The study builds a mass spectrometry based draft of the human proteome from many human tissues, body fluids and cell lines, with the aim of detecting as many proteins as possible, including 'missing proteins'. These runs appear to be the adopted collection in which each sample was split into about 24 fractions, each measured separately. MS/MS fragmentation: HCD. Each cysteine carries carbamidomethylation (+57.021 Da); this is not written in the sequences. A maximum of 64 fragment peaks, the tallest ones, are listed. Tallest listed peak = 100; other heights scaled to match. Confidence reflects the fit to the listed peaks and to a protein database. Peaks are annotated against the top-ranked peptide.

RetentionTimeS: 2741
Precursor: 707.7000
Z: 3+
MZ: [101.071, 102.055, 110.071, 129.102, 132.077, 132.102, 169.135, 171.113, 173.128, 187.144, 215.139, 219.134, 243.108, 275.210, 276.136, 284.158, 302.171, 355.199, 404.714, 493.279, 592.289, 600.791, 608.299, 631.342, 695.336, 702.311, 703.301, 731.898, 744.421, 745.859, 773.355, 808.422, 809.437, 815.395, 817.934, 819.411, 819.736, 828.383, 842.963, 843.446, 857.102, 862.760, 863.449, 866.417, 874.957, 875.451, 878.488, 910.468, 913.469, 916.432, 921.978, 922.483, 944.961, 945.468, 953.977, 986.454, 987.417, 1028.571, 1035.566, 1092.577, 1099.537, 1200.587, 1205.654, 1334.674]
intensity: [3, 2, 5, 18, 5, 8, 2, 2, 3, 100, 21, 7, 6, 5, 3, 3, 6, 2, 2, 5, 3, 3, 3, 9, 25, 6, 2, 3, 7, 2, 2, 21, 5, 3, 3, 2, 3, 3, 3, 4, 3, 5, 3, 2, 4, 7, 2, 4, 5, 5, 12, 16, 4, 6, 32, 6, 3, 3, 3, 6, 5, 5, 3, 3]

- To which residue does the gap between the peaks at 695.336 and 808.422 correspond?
  Observed difference: 113.086. Matching residue: leucine or isoleucine (L/I). Residue mass: 113.084.

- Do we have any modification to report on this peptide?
  Yes, it has oxidation on M18.

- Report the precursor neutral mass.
  M = (m/z − 1.00728) × 3 = 2120.078 Da.

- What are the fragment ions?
  * 187.144 = a2
* 953.977 = y18++
* 695.336 = y6
* 215.139 = b2
* 808.422 = y7
* 129.102 = y1-H2O
* 922.483 = y18-CH4SO++ M+1
* 921.978 = y18-CH4SO++
* 631.342 = y6-CH4SO
* 744.421 = y7-CH4SO
* 875.451 = y16++ M+1
* 945.468 = y18-NH3++
* 1092.577 = y10
* 243.108 = int ANG
* 302.171 = b3
* 493.279 = y4
* 1200.587 = b12
* 916.432 = b9
* 275.210 = y2
* 944.961 = y18-H2O++
* 910.468 = y17++
* 874.957 = y16++
* 731.898 = y13++
* 1028.571 = y10-CH4SO
* 608.299 = y5
* 817.934 = y15++
* 1035.566 = y9
* 600.791 = b12++
* 1205.654 = y11
* 1334.674 = y12
* 284.158 = b3-H2O
* 592.289 = b12-NH3++
* 276.136 = int M[Oxidation]K
* 355.199 = b4-H2O
* 102.055 = imm. E
* 866.417 = y16-NH3++
* 404.714 = y7++
* 171.113 = int IG

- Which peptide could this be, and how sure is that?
  TISANGDKEIGNIISDAM[Oxidation]KK (confidence 0.99)

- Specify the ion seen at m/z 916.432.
  At m/z 916.432 the ion is b9, which denotes the first 9 residues (TISANGDKE), charge 1+.

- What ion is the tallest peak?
  Peak m/z 187.144 -> a2: the first 2 residues (TI), charge 1+, minus CO.